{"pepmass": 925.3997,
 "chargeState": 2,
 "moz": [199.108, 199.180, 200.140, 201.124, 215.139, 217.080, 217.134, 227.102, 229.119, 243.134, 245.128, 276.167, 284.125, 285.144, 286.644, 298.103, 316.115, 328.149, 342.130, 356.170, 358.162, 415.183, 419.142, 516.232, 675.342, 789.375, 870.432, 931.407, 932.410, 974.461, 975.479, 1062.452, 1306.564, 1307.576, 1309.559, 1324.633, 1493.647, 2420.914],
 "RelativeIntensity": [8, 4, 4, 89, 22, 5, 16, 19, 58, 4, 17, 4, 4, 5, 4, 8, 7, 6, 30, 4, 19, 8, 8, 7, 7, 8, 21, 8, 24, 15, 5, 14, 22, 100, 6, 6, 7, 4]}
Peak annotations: y_2 = 276.167 | y_8 = 1062.452 | b_2 = 229.119 | b_3 = 358.162 | b_4 = 415.183 | a_2 = 201.124 | int GEP = 284.125 | int EGE-H2O = 298.103 | int EGE = 316.115
ID: DLEGEPFMSYEEFTR
ID confidence: almost certain, 99%
Modified residues: none; Formula: C82H116N18O29S; Calculated mass: 1848.7876 Da; Precursor mass error: -1.5 ppm; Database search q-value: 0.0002; Protein: Reverse transcriptase domain-containing protein (SMACR_06591, A0A8S8ZYK5); Neutral mass: 1848.785 Da; Order not shown by the fragments: D1-L2, E5-F7, M8-F13, T14-R15

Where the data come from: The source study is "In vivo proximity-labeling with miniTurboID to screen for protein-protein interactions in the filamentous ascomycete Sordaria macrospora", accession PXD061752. The biological material was derived from Sordaria macrospora. Recorded for this sample: material: mycelium, biotin affinity-enriched proteins; medium: Biomalt maize medium. Digested with trypsin. Instrument | Q Exactive HF. These are deconvoluted peaks, so an ion of higher charge, the precursor included, can appear at its 1+ m/z.